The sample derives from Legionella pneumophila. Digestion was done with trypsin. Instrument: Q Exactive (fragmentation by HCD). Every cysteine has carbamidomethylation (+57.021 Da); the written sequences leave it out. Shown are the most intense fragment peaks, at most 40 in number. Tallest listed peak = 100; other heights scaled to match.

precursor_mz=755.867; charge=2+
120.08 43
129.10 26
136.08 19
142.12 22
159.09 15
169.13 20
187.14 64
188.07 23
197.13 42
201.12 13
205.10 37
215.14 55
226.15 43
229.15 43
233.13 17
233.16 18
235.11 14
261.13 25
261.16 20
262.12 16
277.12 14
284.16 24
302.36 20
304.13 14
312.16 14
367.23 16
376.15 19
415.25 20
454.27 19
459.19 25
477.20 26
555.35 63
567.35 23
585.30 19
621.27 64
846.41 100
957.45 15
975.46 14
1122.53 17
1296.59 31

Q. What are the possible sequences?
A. ITSSFEPKPFDGW
Match confidence: 0.99

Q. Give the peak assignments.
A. 120.08 is imm. F, 159.09 is imm. W, 187.14 is a2+, 197.13 is b2-H2O+, 205.10 is y1+, 215.14 is b2+, 226.15 is PK internal, 235.11 is SF internal, 262.12 is y2+, 277.12 is FE internal, 284.16 is b3-H2O+, 585.30 is PKPFD internal, 621.27 is y5+, 846.41 is y7+, 957.45 is y8-H2O+, 975.46 is y8+, 1122.53 is y9+, 1296.59 is y11+

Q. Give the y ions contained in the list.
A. y1, y2, y5, y7, y8, y9 and y11.

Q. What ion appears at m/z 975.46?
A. Peak m/z 975.46 -> y8+: the last 8 residues (EPKPFDGW), charge 1+.

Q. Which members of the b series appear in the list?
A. b2.

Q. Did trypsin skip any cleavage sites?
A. There are none.